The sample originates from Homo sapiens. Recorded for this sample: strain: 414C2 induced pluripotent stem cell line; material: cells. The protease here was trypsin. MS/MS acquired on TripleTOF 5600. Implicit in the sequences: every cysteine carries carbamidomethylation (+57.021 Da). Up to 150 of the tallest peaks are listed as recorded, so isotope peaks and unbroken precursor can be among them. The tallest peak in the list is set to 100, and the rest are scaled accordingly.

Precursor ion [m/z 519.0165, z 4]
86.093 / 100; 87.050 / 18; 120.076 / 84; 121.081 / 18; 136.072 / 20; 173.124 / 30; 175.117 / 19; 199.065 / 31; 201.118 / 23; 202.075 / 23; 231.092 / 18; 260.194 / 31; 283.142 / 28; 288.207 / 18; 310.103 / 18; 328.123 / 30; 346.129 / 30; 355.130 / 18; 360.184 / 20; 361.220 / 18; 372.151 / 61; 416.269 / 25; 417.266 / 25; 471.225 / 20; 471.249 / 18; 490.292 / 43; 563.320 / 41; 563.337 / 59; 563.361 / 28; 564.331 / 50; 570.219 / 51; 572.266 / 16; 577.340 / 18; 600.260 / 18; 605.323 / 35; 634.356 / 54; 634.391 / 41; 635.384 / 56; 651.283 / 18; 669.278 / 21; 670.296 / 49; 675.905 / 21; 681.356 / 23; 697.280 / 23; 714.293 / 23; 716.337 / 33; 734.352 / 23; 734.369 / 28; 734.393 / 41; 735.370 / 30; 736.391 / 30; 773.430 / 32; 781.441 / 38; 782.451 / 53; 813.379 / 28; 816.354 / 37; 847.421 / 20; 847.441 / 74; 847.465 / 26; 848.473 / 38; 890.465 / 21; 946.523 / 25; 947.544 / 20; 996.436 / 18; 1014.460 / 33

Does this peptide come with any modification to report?
No, there is none to report.

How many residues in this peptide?
A total of 18 residues.

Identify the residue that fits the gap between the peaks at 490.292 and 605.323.
Measured gap 115.031 versus residue mass 115.027: a match to aspartate (D).

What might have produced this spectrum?
VENQENVSNLVIEDTELK 99%

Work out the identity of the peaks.
y2+ 260.19; y4+ 490.29; y5+ 605.32; y6+ 734.35; y7+ 847.44; y8+ 946.52; b4+ 471.23; b5+ 600.26; b6+ 714.29; b7+ 813.38; b9+ 1014.46; y6-H2O+ 716.34; b6-NH3+ 697.28; b9-H2O+ 996.44; int. EDT 346.13; int. ENQ 372.15